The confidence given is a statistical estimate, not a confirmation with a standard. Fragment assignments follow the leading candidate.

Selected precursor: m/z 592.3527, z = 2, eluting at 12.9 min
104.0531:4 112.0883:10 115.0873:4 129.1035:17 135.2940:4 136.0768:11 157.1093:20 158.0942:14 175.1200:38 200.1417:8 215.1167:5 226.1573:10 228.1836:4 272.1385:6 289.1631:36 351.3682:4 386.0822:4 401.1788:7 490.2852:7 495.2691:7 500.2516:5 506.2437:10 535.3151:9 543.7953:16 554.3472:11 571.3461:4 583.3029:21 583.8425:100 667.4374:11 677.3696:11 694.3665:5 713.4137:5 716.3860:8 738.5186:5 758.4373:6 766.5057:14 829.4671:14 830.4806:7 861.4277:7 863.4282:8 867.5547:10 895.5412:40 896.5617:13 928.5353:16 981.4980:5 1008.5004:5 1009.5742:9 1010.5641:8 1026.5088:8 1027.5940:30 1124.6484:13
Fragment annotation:
m/z 175.1200: y1 +R
m/z 289.1631: y3 +GG
m/z 758.4373: y7
m/z 829.4671: y8 +A
m/z 928.5353: y9 +V
m/z 1027.5940: y10 +V
m/z 554.3472: b5
m/z 667.4374: b6 +L
m/z 766.5057: b7 +V
m/z 895.5412: b8 +E
m/z 1009.5742: b10 +GG
m/z 157.1093: y1-H2O
m/z 158.0942: y1-NH3
m/z 215.1167: y2-NH3
m/z 272.1385: y3-NH3
m/z 401.1788: y4-NH3
m/z 500.2516: y5-NH3
m/z 1010.5641: y10-NH3
m/z 228.1836: a2
m/z 867.5547: a8
m/z 583.8425: prec-NH3²⁺
m/z 112.0883: imm(R-NH3)
Shortlist:
1. RVVAQLVEGGR	0.99
Calculated monoisotopic mass: 1182.6833 Da; Explained intensity: 63%; Bonds covered: 9 of 10; Source protein: Peptidase (C3Y92_02845, A0A4V0YQG6)

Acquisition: Sample details: material: cells; genotype: wild type; treatment: electron donor: ethanol; dose: 20 mM; medium: sulfate basal medium with cobalt and vitamin B12; time: mid-exponential phase. Peptides were produced with trypsin as the protease. The measurements used Orbitrap Exploris 480 as the mass spectrometer and HCD for fragmentation.